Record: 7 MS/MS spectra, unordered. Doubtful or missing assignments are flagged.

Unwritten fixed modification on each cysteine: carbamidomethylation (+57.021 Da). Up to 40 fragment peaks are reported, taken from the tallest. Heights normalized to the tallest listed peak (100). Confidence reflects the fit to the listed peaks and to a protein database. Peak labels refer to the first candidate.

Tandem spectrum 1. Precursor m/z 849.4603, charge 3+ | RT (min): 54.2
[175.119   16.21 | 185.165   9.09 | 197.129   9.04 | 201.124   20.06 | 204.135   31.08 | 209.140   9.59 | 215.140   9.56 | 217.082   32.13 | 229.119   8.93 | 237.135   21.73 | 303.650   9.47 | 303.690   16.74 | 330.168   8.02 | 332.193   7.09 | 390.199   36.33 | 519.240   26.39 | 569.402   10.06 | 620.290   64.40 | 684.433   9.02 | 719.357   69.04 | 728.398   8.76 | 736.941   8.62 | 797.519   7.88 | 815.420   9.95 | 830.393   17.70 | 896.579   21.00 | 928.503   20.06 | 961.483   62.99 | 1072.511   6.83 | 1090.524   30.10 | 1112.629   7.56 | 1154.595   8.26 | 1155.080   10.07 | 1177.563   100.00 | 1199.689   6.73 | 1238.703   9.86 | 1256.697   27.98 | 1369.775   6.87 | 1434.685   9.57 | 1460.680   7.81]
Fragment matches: 204.135 = y2 | 390.199 = y4 | 519.240 = y5 | 620.290 = y6 | 719.357 = y7 | 961.483 = y9 | 1090.524 = y10 | 1177.563 = y11 | 1434.685 = y14 | 569.402 = b5 | 684.433 = b6 | 797.519 = b7 | 896.579 = b8 | 1199.689 = b11 | 1256.697 = b12 | 1369.775 = b13 | 830.393 = y8-H2O | 1072.511 = y10-H2O | 1238.703 = b12-H2O | 197.129 = int. TL-H2O | 201.124 = int. IS | 215.140 = int. TL | 217.082 = int. SE | 229.119 = int. ID | 330.168 = int. ISE
Proposed sequence: LKTLIDLVSESGISELEVTEGEGK
Conf.: 99%
Theoretical neutral mass: 2545.3374 Da
Precursor error: +8.5 ppm
Bonds covered: 15 of 23
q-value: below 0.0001
Precursor neutral mass: 2545.359 Da

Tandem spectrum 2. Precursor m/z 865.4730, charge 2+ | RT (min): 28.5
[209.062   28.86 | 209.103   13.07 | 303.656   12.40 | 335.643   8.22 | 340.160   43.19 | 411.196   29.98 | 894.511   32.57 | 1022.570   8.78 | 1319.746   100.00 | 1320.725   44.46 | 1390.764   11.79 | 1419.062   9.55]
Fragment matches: 894.511 = y8 | 1022.570 = y9 | 1319.746 = y12 | 1390.764 = y13 | 340.160 = b3 | 411.196 = b4 | 209.103 = int. HA
Proposed sequence: TTHAPTVQPAVVQQPR
Conf.: 90%
Theoretical neutral mass: 1728.9271 Da
Precursor error: +2.5 ppm
Bonds covered: 4 of 15
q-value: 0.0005
Precursor neutral mass: 1728.931 Da

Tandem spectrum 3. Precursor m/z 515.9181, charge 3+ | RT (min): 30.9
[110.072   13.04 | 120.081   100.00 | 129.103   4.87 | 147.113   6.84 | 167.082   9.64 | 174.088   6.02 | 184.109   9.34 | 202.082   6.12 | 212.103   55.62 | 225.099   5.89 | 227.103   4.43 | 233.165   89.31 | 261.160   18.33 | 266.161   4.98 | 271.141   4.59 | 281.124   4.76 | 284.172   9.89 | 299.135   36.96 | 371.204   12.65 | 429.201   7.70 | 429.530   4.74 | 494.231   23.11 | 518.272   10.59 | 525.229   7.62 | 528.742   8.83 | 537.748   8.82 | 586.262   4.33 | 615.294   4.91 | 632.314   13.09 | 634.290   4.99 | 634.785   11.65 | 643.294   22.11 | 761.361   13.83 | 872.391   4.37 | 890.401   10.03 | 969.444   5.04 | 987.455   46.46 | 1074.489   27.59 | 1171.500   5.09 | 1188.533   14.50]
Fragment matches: 147.113 = y1 | 284.172 = y2 | 371.204 = y3 | 518.272 = y4 | 632.314 = y5 | 761.361 = y6 | 890.401 = y7 | 987.455 = y8 | 494.231 = y8^2 | 1074.489 = y9 | 537.748 = y9^2 | 1188.533 = y10 | 643.294 = y11^2 | 429.201 = y11^3 | 261.160 = b2 | 129.103 = y1-H2O | 266.161 = y2-H2O | 615.294 = y5-NH3 | 872.391 = y7-H2O | 969.444 = y8-H2O | 528.742 = y9-H2O^2 | 1171.500 = y10-NH3 | 634.290 = y11-H2O^2 | 634.785 = y11-NH3^2 | 233.165 = a2 | 174.088 = int. NS-CO | 184.109 = int. PN-CO | 202.082 = int. NS | 212.103 = int. PN | 225.099 = int. SH | 227.103 = int. PE | 281.124 = int. PNS-H2O | 299.135 = int. PNS | 525.229 = int. PNSPE | 110.072 = Imm-H | 120.081 = Imm-F
Proposed sequence: IFPNSPEENFSHK
Conf.: 99%
Theoretical neutral mass: 1544.7260 Da
Precursor error: +4.2 ppm
Bonds covered: 11 of 12
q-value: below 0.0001
Precursor neutral mass: 1544.732 Da

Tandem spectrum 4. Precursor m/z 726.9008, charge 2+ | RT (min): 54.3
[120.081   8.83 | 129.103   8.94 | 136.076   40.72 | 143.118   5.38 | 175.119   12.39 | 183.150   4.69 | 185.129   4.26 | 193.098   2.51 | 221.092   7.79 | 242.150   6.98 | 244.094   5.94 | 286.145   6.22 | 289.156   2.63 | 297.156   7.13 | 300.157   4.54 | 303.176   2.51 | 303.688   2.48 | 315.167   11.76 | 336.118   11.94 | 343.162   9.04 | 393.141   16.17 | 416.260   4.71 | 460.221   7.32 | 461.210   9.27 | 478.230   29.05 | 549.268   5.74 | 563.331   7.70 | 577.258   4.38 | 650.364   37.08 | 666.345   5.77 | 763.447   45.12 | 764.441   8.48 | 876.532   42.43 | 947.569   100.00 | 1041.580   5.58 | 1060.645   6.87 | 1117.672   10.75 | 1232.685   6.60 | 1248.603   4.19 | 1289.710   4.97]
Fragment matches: 175.119 = y1 | 303.176 = y2 | 416.260 = y3 | 563.331 = y4 | 650.364 = y5 | 763.447 = y6 | 876.532 = y7 | 947.569 = y8 | 1060.645 = y9 | 1117.672 = y10 | 1232.685 = y11 | 1289.710 = y12 | 221.092 = b2 | 336.118 = b3 | 393.141 = b4 | 577.258 = b6 | 193.098 = a2 | 549.268 = a6 | 185.129 = int. LA | 242.150 = int. LQ | 120.081 = Imm-F | 136.076 = Imm-Y
Proposed sequence: YGDGLALLSFLQR
Conf.: 99%
Theoretical neutral mass: 1451.7773 Da
Precursor error: +6.7 ppm
Bonds covered: 12 of 12
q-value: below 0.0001
Precursor neutral mass: 1451.787 Da
Probably co-isolated: GADVVMMLLPDEQIADVYAK, 3+, precursor 726.70. Ions: 244.094 = b3 | 343.162 = b4 | 666.345 = y6 | 1248.603 = y11

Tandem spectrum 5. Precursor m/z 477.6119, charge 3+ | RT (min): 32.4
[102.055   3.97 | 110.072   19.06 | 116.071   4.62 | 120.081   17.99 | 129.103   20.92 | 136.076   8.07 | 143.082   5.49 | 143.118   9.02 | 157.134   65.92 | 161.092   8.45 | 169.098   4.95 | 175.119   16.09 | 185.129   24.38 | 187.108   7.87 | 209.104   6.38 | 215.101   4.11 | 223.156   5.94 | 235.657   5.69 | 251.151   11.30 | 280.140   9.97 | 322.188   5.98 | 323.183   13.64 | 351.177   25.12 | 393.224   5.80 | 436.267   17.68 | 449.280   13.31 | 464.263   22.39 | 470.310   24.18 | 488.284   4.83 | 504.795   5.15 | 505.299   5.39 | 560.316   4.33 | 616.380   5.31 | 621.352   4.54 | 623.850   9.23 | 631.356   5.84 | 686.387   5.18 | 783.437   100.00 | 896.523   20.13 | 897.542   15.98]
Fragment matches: 175.119 = y1 | 470.310 = y4 | 235.657 = y4^2 | 686.387 = y6 | 783.437 = y7 | 896.523 = y8 | 623.850 = y12^2 | 185.129 = b2 | 157.134 = a2 | 143.082 = int. AA | 209.104 = int. AH | 223.156 = int. HL-CO | 251.151 = int. HL | 280.140 = int. AAH | 322.188 = int. AHL | 351.177 = int. AAAH | 393.224 = int. AAHL | 102.055 = Imm-E | 110.072 = Imm-H
Proposed sequence: ALAAAHLPSEPVVR
Conf.: 80%
Not ruled out: AIAAAHLPSEPVVR, 10%
The sequence fits with Ile and with Leu.
Precursor neutral mass: 1429.814 Da

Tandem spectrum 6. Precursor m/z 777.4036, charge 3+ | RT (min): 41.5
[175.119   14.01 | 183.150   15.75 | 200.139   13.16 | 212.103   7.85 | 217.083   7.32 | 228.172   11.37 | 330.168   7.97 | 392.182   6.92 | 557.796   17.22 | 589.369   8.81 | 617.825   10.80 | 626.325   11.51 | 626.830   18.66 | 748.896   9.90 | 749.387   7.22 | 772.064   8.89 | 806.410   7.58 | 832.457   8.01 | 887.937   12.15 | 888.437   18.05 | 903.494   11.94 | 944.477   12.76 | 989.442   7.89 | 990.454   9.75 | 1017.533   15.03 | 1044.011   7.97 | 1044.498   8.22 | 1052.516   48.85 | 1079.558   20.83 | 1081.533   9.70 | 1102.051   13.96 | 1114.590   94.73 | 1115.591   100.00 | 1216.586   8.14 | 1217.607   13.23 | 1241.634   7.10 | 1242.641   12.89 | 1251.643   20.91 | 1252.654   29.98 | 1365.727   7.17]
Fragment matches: 175.119 = y1 | 589.369 = y5 | 832.457 = y7 | 903.494 = y8 | 1017.533 = y9 | 1114.590 = y10 | 557.796 = y10^2 | 1251.643 = y11 | 626.325 = y11^2 | 228.172 = b2 | 1079.558 = b9 | 1216.586 = b10 | 617.825 = y11-NH3^2 | 330.168 = int. SEL | 392.182 = int. LYD | 1115.591 = y10 iso1 | 1252.654 = y11 iso1
Proposed sequence: KVSELYDMIHPNANETLTVR
Conf.: 85%
Theoretical neutral mass: 2329.1736 Da
Precursor error: +6.6 ppm
Bonds covered: 8 of 19
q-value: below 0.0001
Precursor neutral mass: 2329.189 Da

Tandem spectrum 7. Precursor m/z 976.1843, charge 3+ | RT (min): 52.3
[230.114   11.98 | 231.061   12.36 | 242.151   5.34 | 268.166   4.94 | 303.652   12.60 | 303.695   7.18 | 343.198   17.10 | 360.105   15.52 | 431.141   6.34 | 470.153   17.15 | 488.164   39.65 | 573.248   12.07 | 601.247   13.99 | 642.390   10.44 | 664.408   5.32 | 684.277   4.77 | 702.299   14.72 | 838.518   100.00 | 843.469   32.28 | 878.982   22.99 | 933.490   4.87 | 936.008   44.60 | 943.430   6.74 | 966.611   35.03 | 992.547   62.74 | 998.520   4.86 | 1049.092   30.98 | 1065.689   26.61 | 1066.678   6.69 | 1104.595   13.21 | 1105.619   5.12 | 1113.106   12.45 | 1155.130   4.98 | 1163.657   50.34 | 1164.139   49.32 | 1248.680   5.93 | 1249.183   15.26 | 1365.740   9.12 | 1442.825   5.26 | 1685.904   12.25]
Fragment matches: 642.390 = y6 | 838.518 = y8 | 966.611 = y9 | 1065.689 = y10 | 664.408 = y12^2 | 1442.825 = y13 | 1685.904 = y16 | 843.469 = y16^2 | 878.982 = y17^2 | 936.008 = y18^2 | 992.547 = y19^2 | 1049.092 = y20^2 | 1113.106 = y21^2 | 1163.657 = y22^2 | 1248.680 = y24^2 | 231.061 = b2 | 360.105 = b3 | 431.141 = b4 | 488.164 = b5 | 601.247 = b6 | 702.299 = b7 | 943.430 = b9 | 1104.595 = y21-NH3^2 | 1155.130 = y22-NH3^2 | 470.153 = b5-H2O | 684.277 = b7-H2O | 573.248 = a6 | 230.114 = int. TQ | 242.151 = int. QI | 268.166 = int. GPI | 343.198 = int. ITQ | 1249.183 = y24^2 iso1
Proposed sequence: DDEAGITQILNAGADDYVVKPVSGPILR
Conf.: 99%
Theoretical neutral mass: 2925.5084 Da
Precursor error: +7.8 ppm
Bonds covered: 17 of 27
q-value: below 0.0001
Precursor neutral mass: 2925.531 Da

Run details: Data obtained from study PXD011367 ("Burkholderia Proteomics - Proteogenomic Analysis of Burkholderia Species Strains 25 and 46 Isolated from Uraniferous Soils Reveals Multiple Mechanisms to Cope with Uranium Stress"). The origin of the sample is Burkholderia sp. H5.7(2011). Conditions of this sample: strain: SRS-46; genome: SAMN08567954; material: cells; treatment: uranyl nitrate; dose: 1000 µM uranium; time: 1 day; medium: 4 M medium with 0.04% yeast extract. The sample was digested using trypsin. MS/MS acquired on Q Exactive.